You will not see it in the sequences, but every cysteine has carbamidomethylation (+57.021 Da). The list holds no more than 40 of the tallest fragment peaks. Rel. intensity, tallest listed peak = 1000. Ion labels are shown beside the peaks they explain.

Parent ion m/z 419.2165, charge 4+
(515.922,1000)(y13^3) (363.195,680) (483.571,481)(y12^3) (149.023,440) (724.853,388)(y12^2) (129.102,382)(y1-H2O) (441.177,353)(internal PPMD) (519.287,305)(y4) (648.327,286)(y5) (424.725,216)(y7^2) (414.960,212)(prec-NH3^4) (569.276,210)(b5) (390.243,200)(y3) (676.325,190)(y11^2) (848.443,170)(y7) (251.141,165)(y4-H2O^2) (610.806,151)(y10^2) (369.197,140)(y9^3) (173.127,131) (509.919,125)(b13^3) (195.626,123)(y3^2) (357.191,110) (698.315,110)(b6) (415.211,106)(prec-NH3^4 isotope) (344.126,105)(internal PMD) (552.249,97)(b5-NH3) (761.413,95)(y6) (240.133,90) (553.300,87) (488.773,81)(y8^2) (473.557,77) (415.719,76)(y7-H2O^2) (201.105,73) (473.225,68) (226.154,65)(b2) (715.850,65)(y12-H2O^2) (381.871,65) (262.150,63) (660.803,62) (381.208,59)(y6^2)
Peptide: KPPMDEKSLEESRK
How sure: 99%
Competing matches: none close
PTMs: none | Calculated mass: 1672.8454 Da | Explained intensity: 75% | Measured neutral mass: 1672.837 Da

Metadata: The sample derives from Homo sapiens. The proteins underwent trypsin digestion. These are HCD spectra.